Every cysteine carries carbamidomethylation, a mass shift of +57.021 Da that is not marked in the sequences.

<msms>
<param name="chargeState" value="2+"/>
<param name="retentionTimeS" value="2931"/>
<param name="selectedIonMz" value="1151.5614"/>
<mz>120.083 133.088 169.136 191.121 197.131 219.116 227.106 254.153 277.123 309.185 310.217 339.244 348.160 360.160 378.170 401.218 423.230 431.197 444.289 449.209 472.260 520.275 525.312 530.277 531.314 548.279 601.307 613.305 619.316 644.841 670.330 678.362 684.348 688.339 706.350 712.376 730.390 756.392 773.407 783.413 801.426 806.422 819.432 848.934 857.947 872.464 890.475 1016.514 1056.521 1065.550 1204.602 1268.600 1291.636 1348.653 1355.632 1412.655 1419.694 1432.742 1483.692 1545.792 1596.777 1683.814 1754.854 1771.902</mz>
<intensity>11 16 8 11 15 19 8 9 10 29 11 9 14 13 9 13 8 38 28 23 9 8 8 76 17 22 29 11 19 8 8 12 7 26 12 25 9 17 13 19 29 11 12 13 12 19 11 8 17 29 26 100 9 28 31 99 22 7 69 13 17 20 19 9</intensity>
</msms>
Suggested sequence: AFETVASLAGSPDSYQM[+15.9949]SPTVK
How sure: 99%
Chemical formula: C100H156N24O36S
Calculated mass: 2301.0835 Da
Precursor error: +10.8 ppm
Cleavages seen: 14 of 21
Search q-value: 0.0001
Measured neutral mass: 2301.108 Da
Residues whose order the peaks leave open: A1-F2, P12-D13, S14-Y15, M17-S18, P19-K22
Peak annotations:
- y11, 1268.600
- y13, 1412.655
- y14, 1483.692
- b4-H2O, 431.197
- y12, 1355.632
- b8-H2O, 801.426
- b6-H2O, 601.307
- y13-CH4SO, 1348.653
- y4, 444.289
- y11-CH4SO, 1204.602
- b7-H2O, 688.339
- b4, 449.209
- b5, 548.279
- y14-CH4SO, 1419.694
- y16, 1683.814
- b9-H2O, 872.464
- b2, 219.116
- b6, 619.316
- y17, 1754.854
- y15, 1596.777
- y9, 1056.521
- b3, 348.160
- int(FET-H2O), 360.160
- y6, 678.362
- b7, 706.350
- b8, 819.432
- a2, 191.121
- b9, 890.475
- immonium F, 120.083
- y7, 806.422
- int(FE), 277.123
- y12-CH4SO, 1291.636
- int(FET), 378.170
- b11-H2O, 1016.514

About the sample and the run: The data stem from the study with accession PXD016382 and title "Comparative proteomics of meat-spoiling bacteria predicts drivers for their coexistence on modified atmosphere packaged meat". The sample: material: bacterial cells; medium: meat simulation medium; time: exponential growth phase. Cleavage enzyme: trypsin. Spectra were acquired by HCD fragmentation; the instrument was Q Exactive HF-X.